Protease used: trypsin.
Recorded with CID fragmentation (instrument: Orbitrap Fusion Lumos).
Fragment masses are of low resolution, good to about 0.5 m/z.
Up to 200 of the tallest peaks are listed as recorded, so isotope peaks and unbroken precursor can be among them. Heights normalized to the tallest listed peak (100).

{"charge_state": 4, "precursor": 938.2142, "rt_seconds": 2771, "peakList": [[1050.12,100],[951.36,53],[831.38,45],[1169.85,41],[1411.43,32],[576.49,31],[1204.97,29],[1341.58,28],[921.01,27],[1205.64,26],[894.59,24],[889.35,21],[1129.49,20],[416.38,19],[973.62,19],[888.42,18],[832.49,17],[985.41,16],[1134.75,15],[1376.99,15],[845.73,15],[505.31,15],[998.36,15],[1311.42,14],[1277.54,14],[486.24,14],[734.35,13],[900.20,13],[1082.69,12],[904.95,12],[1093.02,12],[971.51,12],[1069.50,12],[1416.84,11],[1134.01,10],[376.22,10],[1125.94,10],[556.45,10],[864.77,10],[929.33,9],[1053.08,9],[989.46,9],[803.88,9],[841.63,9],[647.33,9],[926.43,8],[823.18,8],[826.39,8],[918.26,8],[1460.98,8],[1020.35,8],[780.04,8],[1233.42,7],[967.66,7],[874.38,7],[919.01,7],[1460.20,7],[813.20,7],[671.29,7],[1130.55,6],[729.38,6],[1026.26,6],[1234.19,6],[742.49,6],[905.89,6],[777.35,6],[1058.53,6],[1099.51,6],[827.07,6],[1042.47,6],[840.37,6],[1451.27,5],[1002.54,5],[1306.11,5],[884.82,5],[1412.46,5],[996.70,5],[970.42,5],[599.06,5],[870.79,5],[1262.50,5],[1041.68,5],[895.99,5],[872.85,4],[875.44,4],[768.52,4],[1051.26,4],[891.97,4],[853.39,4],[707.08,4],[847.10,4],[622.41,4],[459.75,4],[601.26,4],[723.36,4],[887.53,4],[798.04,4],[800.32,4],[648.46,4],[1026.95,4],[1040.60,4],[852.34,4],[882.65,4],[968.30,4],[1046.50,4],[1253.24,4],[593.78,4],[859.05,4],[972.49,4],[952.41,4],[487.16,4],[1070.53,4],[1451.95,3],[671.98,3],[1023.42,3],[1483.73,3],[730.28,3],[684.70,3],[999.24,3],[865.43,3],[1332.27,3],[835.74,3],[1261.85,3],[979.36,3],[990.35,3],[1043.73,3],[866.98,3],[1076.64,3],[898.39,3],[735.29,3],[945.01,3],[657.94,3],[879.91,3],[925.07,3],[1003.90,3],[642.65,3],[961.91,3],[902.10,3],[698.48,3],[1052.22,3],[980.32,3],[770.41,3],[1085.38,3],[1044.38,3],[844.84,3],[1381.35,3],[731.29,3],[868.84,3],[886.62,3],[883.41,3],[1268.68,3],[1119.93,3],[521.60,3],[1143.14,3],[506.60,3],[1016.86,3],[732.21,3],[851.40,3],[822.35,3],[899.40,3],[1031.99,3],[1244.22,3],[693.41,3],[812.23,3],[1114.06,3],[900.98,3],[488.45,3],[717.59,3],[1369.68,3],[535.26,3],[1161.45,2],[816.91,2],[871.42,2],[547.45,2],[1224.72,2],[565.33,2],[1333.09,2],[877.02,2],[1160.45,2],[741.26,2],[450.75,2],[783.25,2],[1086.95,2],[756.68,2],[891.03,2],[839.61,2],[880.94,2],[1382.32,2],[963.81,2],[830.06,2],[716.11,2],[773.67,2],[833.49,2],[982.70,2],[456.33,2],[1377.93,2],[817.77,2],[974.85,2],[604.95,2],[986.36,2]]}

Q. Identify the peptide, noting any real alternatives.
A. (tmt)-EELQANGSAPAADK(tmt)EEPAAAGSGAAS(ph)PSAAEK(tmt) (prob. 0.85) or (tmt)-EELQANGSAPAADK(tmt)EEPAAAGS(ph)GAASPSAAEK(tmt) (prob. 0.15)
Too few site-determining ions to place the modification firmly.

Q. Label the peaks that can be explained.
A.
* 376.22 = y1
* 416.38 = y6^2+
* 486.24 = y8-H3PO4^2+ or b7^2+
* 505.31 = y2
* 576.49 = y3
* 601.26 = b3
* 647.33 = y4
* 648.46 = y4 iso1
* 729.38 = b4
* 730.28 = b4 iso1
* 734.35 = y5
* 735.29 = y5 iso1
* 826.39 = y16^2+
* 831.38 = y6
* 832.49 = y6 iso1
* 921.01 = b14^2+
* 971.51 = y8-H3PO4 or b7
* 985.41 = b15^2+
* 998.36 = y7
* 999.24 = y7 iso1
* 1042.47 = y9-H3PO4
* 1050.12 = b16^2+
* 1058.53 = b8
* 1069.50 = y8
* 1070.53 = y8 iso1
* 1099.51 = y10-H3PO4
* 1129.49 = b9
* 1130.55 = b9 iso1
* 1134.01 = y19^2+ or b18^2+
* 1169.85 = b19^2+
* 1204.97 = b20^2+
* 1277.54 = b22^2+
* 1311.42 = y23^2+
* 1341.58 = y12
* 1376.99 = b25^2+
* 1411.43 = b26-H3PO4^2+

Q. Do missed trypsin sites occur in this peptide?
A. Cleavage did not occur after K14; the total is 1.